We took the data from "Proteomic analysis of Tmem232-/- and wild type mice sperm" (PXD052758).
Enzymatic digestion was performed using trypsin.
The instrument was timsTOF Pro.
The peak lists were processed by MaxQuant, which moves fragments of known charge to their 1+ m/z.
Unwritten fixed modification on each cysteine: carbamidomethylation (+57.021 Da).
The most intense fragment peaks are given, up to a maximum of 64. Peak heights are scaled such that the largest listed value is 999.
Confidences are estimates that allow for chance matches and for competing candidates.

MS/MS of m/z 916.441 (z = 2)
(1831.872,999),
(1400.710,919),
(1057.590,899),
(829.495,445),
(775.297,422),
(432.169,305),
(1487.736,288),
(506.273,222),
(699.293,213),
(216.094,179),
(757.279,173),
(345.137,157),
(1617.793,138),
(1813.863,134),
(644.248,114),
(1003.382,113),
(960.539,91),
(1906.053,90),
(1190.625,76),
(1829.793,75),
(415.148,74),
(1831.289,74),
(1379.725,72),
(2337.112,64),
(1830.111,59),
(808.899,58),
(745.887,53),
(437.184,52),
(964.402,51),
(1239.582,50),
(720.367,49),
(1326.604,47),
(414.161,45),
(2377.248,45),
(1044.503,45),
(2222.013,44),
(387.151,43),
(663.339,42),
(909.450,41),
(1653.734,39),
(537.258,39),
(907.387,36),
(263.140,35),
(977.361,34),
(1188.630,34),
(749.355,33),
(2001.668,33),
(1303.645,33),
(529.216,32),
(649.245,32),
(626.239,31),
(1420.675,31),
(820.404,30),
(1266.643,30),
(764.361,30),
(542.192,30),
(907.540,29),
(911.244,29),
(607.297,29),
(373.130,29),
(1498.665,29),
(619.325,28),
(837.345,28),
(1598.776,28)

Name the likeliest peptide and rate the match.
SQESPDMPMPLLSMLR
Conf.: very strong

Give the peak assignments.
216.094,b2
345.137,b3
414.161,b4-H2O
415.148,b4-NH3
432.169,b4
506.273,y4
529.216,b5
626.239,b6-H2O
644.248,b6
757.279,b7-H2O
775.297,b7
808.899,y14 2+
829.495,y7
960.539,y8
1003.382,b9
1057.590,y9
1188.630,y10
1303.645,y11
1326.604,b12
1400.710,y12
1487.736,y13
1598.776,y14-H2O
1831.872,precursor